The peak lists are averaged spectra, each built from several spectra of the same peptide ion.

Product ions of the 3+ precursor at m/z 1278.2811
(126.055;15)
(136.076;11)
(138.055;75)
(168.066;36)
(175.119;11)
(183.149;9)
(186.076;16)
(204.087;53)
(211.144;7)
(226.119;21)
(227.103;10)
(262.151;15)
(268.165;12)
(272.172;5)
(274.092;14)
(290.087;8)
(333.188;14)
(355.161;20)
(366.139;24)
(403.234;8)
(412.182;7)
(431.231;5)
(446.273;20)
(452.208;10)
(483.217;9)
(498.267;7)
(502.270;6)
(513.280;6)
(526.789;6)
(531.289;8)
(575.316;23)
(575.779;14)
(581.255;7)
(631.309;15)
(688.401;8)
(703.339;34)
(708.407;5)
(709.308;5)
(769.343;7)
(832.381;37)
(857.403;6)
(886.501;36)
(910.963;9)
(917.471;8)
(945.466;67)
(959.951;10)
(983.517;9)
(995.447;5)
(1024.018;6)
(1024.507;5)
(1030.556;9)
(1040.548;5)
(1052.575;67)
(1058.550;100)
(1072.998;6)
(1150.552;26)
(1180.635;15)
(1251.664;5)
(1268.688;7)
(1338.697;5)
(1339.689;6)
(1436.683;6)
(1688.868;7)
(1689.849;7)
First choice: [iTRAQ4plex]-EGSLGDELLPLGYAEPEPQEGASAGAPS[Phospho]PTLELASR
Assignment confidence: 98%
Alternative assignments: nothing close
Elemental formula: C160[13C]3H259N41[15N]O62P; Calculated mass: 3831.8214 Da; Order taken from the database: E1-L4, G5-D6, P10-L11, G12-E15, P16-E17, P18-A22, S23-A26, P27-S28, P29-T30
Peak assignments: 136.08: imm. Y, 175.12: y1+, 183.15: internal-LP-CO, 211.14: internal-LP, 226.12: internal-PQ, 227.10: internal-EP, 262.15: y2+, 268.17: internal-PLG, 333.19: y3+, 355.16: internal-EPQ, 412.18: internal-PQEG, 431.23: internal-PLGY, 446.27: y4+, 452.21: internal-PEPQ, 483.22: internal-PQEGA, 502.27: internal-PLGYA, 513.28: b4-H2O+, 526.79: y10-H3PO4++, 531.29: b4+, 575.32: y5+, 575.78: y10++, 581.26: internal-PEPQE, 631.31: internal-PLGYAE, 688.40: y6+, 703.34: b6+, 832.38: b7+, 886.50: y8+, 910.96: y19-H3PO4++, 917.47: a8+, 945.47: b8+, 959.95: y19++, 1024.02: y21-H3PO4++, 1024.51: y21-H3PO4++ 13C, 1030.56: a9+, 1040.55: b9-H2O+, 1052.58: y10-H3PO4+, 1058.55: b9+, 1073.00: y21++, 1150.55: y10+, 1180.64: y12-H3PO4+, 1251.66: y13-H3PO4+, 1268.69: b11+, 1338.70: y14-H3PO4+, 1339.69: y14-H3PO4+ 13C, 1436.68: y14+

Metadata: The sample was prepared from Mus musculus. Spectra were acquired by HCD fragmentation.